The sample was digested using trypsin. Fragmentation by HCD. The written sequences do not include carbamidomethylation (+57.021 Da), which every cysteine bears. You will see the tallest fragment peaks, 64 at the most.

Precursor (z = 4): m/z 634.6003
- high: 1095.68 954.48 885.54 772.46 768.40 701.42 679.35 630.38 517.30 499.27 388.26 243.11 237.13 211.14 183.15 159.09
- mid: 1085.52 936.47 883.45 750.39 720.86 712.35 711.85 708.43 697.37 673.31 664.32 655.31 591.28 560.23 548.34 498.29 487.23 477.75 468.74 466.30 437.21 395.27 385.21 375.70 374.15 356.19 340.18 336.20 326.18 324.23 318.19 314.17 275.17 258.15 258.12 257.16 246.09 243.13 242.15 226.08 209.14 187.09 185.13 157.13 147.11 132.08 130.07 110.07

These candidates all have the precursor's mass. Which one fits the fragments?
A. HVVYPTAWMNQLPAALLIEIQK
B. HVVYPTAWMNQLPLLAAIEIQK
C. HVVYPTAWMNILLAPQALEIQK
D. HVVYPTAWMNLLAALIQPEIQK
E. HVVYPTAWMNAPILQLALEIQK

Candidate B: HVVYPTAWMNQLPLLAAIEIQK.

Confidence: confident, 99%
Assigned peaks: 110.07 immonium H; 147.11 y1; 157.13 LA-CO internal; 159.09 immonium W; 183.15 LP-CO internal; 185.13 LA internal; 209.14 a2; 211.14 LP internal; 237.13 b2; 242.15 QL internal; 243.11 NQ internal; 243.13 IE internal; 246.09 MN internal; 257.16 y2-H2O; 258.12 AW internal; 258.15 y2-NH3; 275.17 y2; 314.17 AIE internal; 318.19 b3-H2O; 324.23 LPL internal; 336.20 b3; 340.18 b6-H2O^2; 356.19 NQL internal; 374.15 MNQ internal; 375.70 b7-H2O^2; 385.21 AAIE internal; 388.26 y3; 395.27 PLLA internal; 466.30 PLLAA internal; 468.74 b8-H2O^2; 477.75 b8^2; 487.23 MNQL internal; 499.27 b4; 517.30 y4; 548.34 y10^2; 560.23 WMNQ internal; 591.28 b10-H2O^2; 630.38 y5; 655.31 b11-H2O^2; 664.32 b11^2; 679.35 b6-H2O; 697.37 b6; 701.42 y6; 711.85 b12-H2O^2; 712.35 b12-NH3^2; 720.86 b12^2; 750.39 b7-H2O; 768.40 b7; 772.46 y7; 885.54 y8; 936.47 b8-H2O; 954.48 b8; 1085.52 b9; 1095.68 y10